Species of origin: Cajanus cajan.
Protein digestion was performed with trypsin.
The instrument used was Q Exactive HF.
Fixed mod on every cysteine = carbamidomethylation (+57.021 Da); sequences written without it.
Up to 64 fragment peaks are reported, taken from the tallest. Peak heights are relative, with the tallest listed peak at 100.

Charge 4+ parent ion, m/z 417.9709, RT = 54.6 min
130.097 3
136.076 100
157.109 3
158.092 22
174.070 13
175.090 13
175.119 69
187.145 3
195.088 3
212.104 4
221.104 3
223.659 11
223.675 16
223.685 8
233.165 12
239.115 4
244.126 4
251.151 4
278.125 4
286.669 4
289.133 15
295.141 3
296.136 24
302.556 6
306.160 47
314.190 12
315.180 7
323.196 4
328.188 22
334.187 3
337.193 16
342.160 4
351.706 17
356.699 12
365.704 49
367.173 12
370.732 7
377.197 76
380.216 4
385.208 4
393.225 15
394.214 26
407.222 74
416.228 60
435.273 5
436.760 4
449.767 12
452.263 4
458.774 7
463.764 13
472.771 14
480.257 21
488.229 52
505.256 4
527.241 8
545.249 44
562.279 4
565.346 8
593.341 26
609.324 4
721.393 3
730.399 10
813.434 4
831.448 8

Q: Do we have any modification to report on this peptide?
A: None.

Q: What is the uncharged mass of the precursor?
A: Neutral mass: 1667.854 Da; formula: (m/z − 1.00728) × 4.

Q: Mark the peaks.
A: y1+ (175.119), y2+ (306.160), y3+ (377.197), y4+ (505.256), y5+ (562.279), b3+ (296.136), b4+ (367.173), b5+ (480.257), b6+ (593.341), b7+ (730.399), b7++ (365.704), b8+ (831.448), b8++ (416.228), b9++ (472.771), y1-H2O+ (157.109), y1-NH3+ (158.092), y2-NH3+ (289.133), y4-NH3+ (488.229), y5-NH3+ (545.249), b3-H2O+ (278.125), b7-H2O++ (356.699), b8-H2O+ (813.434), b8-H2O++ (407.222), b9-H2O++ (463.764), a5+ (452.263), a6+ (565.346), GH internal (195.088), HT-H2O internal (221.104), HT internal (239.115), LH internal (251.151), HALL internal (435.273), Imm-Y (136.076)

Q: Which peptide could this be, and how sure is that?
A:
1. TGHALLHTLYGQAMR | very high, 99%

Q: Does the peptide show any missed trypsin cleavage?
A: Zero missed sites.

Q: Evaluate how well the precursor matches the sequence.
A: The theoretical m/z is 417.9714, which gives an error of -1.3 ppm.

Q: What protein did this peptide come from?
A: Succinate dehydrogenase [ubiquinone] flavoprotein subunit, mitochondrial (KK1_024853, A0A151SEJ0), residues 177 to 191 (shared; other genes: 1).